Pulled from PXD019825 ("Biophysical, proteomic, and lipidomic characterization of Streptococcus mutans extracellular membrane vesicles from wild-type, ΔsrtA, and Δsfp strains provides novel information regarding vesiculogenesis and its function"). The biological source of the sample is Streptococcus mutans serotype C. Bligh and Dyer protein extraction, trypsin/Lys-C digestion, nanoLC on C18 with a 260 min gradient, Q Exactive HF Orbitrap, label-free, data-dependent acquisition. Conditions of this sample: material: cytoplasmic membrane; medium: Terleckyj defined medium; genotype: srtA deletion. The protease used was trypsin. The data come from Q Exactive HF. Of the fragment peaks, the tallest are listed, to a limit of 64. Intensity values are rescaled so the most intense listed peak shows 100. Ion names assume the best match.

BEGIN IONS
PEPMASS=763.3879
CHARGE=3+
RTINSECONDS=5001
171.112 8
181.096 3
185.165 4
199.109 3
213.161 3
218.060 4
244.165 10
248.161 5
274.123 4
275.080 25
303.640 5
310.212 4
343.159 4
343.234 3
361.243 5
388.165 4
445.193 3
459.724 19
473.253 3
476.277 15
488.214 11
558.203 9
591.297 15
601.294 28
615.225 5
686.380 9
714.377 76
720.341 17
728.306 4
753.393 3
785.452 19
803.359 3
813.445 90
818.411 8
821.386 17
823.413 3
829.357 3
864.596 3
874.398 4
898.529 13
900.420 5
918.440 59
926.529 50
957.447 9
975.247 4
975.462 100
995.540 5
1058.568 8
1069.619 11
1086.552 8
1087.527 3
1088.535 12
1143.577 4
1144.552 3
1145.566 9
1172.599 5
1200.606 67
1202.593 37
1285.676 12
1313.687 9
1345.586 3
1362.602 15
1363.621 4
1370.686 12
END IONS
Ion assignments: 975.462: y9; 813.445: b7; 714.377: b6; 1200.606: b11; 918.440: y8; 926.529: b8; 1202.593: y12; 601.294: b5; 275.080: C[Carbamidomethyl]GG internal; 785.452: a7; 459.724: y8^2; 821.386: y7; 720.341: y6; 476.277: y4; 591.297: y5; 1362.602: y13; 898.529: a8; 1088.535: y10; 488.214: b4; 1145.566: y11; 686.380: a6; 1313.687: b12; 558.203: PTEDD internal; 957.447: y9-H2O; 1086.552: b9; 171.112: GL internal; 1058.568: a9; 248.161: y2; 1172.599: a11; 900.420: y8-H2O; 361.243: y3; 274.123: LC[Carbamidomethyl] internal; 388.165: LC[Carbamidomethyl]GG internal; 1143.577: b10; 185.165: IV-CO internal; 218.060: C[Carbamidomethyl]G internal; 181.096: PT-H2O internal; 1345.586: y13-NH3; 343.234: y3-H2O; 445.193: DDLT internal; 199.109: PT internal; 213.161: IV internal
Proposed sequence: ERSDLIVLC[Carbamidomethyl]GGLGPTEDDLTK
How sure: secure, 98%
Formula: C96H162N26O36S